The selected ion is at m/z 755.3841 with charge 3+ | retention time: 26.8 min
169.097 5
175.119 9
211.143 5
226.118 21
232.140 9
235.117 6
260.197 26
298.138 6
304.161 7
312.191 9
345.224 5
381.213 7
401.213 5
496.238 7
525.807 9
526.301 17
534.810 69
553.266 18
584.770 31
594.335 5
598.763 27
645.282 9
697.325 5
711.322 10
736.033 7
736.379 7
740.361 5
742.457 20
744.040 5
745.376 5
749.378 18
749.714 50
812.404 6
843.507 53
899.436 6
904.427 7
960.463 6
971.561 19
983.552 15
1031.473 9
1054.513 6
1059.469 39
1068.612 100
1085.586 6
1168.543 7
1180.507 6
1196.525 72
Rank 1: RPIC(cam)EVGSC(cam)HPQTGNLLIGR
Certainty: very high, 99%
Mods: carbamidomethylation on C4 and carbamidomethylation on C9; Molecular formula: C94H158N32O29S2; Calculated monoisotopic mass: 2263.1314 Da; Mass error: -0.4 ppm; Matched intensity: 74%; Cleavages seen: 11 of 19; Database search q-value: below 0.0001; Protein match: Laminin subunit beta-1 (NEZAVI_LOCUS4584, A0A9P0H486); Residues: 19-38; Organism: Nezara viridula; Precursor neutral mass: 2263.130 Da; Order not shown by the fragments: P2-G7, G14-L17
Peak identities: 175.12 y1, 211.14 int. PI, 226.12 int. PQ, 232.14 y2, 235.12 int. HP, 345.22 y3, 525.81 y10-H2O(2+), 526.30 y10-NH3(2+), 534.81 y10(2+), 594.34 y11-H2O(2+), 598.76 b10(2+), 711.32 b12(2+), 742.46 y7, 749.38 precursor-H2O(3+), 749.71 precursor-NH3(3+), 812.40 b7, 843.51 y8, 899.44 b8, 960.46 b17(2+), 971.56 y9, 1031.47 a9, 1054.51 y19(2+), 1059.47 b9, 1068.61 y10, 1196.53 b10

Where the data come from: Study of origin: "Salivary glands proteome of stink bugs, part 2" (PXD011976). Source species: Nezara viridula. The sample: material: salivary glands; sex and stage: mature female; extract: soluble protein extract, trypsin digest. Digestion was done with trypsin. Mass spectrometer: Q Exactive Plus.